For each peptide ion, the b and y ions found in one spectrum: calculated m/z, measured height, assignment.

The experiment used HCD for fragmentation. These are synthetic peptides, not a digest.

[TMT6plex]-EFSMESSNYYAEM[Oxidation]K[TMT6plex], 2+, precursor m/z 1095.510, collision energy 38
359.2128 100 b1
376.2757 52 y1
506.2812 43 b2
523.3112 8 y2
593.3132 56 b3
652.3537 5 y3
723.3909 7 y4
724.3537 30 b4
853.3963 48 b5
940.4283 20 b6
1027.4603 16 b7
1141.5033 30 b8
1304.5667 16 b9
1467.6300 7 b10
1538.6671 6 b11
1667.7097 4 b12

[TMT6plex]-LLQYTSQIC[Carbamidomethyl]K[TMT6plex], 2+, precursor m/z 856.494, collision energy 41
343.2543 99 b1
376.2757 19 y1
456.3383 100 b2
536.3064 18 y2
584.3969 23 b3
649.3904 8 y3
747.4603 8 b4
777.4490 3 y4
848.5079 5 b5
864.4811 5 y5
935.5400 3 b6
965.5287 4 y6
1063.5985 4 b7
1128.5920 3 y7
1256.6506 1 y8
1369.7347 1 y9

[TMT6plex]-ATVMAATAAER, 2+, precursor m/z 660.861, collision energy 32
175.1190 100 y1
301.2073 38 b1
402.2550 25 b2
501.3234 25 b3
632.3639 25 b4
689.3577 12 y7
703.4010 25 b5
774.4381 25 b6
820.3982 38 y8
875.4858 25 b7
919.4666 25 y9
1017.5601 12 b9
1020.5143 50 y10
1146.6027 38 b10

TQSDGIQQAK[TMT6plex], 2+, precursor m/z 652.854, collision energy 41
230.1135 61 b2
376.2757 93 y1
447.3128 100 y2
575.3714 56 y3
703.4300 51 y4
873.5355 20 y6
1075.5945 13 y8

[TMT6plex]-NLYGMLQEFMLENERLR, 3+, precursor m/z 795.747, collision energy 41
175.1190 36 y1
222.6557 13 y3^2
288.2030 13 y2
344.2131 45 b1
444.3041 8 y3
457.2972 43 b2
465.2618 4 y7^2
530.7820 5 y8^2
573.3467 2 y4
604.3162 9 y9^2
620.3605 27 b3
668.8375 3 y10^2
677.3820 100 b4
687.3896 8 y5
732.8668 3 y11^2
789.4089 3 y12^2
808.4225 99 b5
816.4323 6 y6
883.4398 4 y14^2
921.5065 30 b6
929.5163 9 y7
964.9715 3 y15^2
1049.5651 15 b7
1060.5568 5 y8
1178.6077 11 b8
1207.6252 5 y9
1325.6761 2 b9
1336.6678 3 y10
1577.8104 2 y12

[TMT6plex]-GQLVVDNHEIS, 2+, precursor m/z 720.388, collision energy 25
110.0706 3 imm H
485.2354 3 y4
528.3343 1 b3
546.8036 19 b8^2
599.2784 4 y5
611.3249 100 b9^2
627.4027 3 b4
667.8669 54 b10^2
714.3053 2 y6
726.4711 4 b5
841.4981 8 b6
955.5410 7 b7
1092.6000 1 b8

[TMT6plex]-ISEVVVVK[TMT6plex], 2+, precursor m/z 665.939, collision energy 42
343.2543 55 b1
376.2757 100 y1
430.2863 27 b2
475.3441 57 y2
559.3289 87 b3
574.4125 48 y3
658.3973 70 b4
673.4810 23 y4
757.4657 55 b5
772.5494 9 y5
856.5341 18 b6

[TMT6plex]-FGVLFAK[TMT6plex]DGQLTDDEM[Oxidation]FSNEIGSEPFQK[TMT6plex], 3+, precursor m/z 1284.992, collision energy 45
376.2757 59 y1
377.2386 31 b1
434.2601 74 b2
504.3343 46 y2
533.3285 84 b3
611.3916 8 b7^2
646.4125 60 b4
651.4027 16 y3
668.9051 34 b8^2
697.4158 7 b9^2
748.4555 100 y4
761.4451 20 b10^2
793.4810 38 b5
817.9872 5 b11^2
864.5181 15 b6
868.5110 2 b12^2
877.4981 11 y5
926.0245 11 b13^2
964.5301 6 y6
983.5380 21 b14^2
1021.5516 21 y7
1048.0592 7 b15^2
1134.6356 5 y8
1221.7760 3 b7
1263.6782 2 y9
1336.8030 9 b8
1521.8829 2 b10

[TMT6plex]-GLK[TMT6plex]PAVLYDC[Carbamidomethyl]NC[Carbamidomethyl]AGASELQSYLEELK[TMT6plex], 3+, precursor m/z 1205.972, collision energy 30
376.2757 100 y1
489.3598 50 y2
569.3916 25 b7^2
618.4024 50 y3
708.4368 50 b9^2
747.4450 50 y4
757.5336 25 b3
860.5291 50 y5
961.0074 25 b13^2
989.5182 50 b14^2
1023.5924 25 y6
1025.0367 25 b15^2
1110.6244 75 y7
1133.0741 50 b17^2
1189.6161 50 b18^2
1238.6830 50 y8

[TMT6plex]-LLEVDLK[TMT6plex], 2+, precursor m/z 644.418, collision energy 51
343.2543 100 b1
376.2757 30 y1
456.3383 35 b2
489.3598 27 y2
585.3809 29 b3
604.3867 5 y3
684.4493 3 b4
703.4551 2 y4
799.4763 9 b5
832.4977 1 y5

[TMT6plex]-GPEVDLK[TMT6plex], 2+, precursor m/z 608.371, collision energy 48
287.1917 83 b1
376.2757 84 y1
384.2444 8 b2
489.3598 100 y2
513.2870 87 b3
604.3867 27 y3
612.3555 16 b4
703.4551 11 y4
727.3824 69 b5
832.4977 3 y5
840.4664 5 b6
929.5505 6 y6

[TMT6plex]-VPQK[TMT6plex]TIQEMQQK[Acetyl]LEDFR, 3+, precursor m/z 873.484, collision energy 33
175.1190 7 y1
322.1874 100 y2
329.2386 65 b1
437.2143 7 y3
456.3076 3 b4^2
506.8314 10 b5^2
563.3734 18 b6^2
566.2569 5 y4
627.4027 12 b7^2
679.3409 5 y5
691.9240 18 b8^2
757.4443 10 b9^2
821.4736 9 b10^2
849.4465 5 y6
885.5029 13 b11^2
970.5556 11 b12^2
977.5051 4 y7
1027.0977 5 b13^2
1091.6189 4 b14^2
1105.5636 4 y8
1145.6068 50 y16^2
1149.1324 27 b15^2
1222.6666 2 b16^2
1236.6041 5 y9
1493.7053 3 y11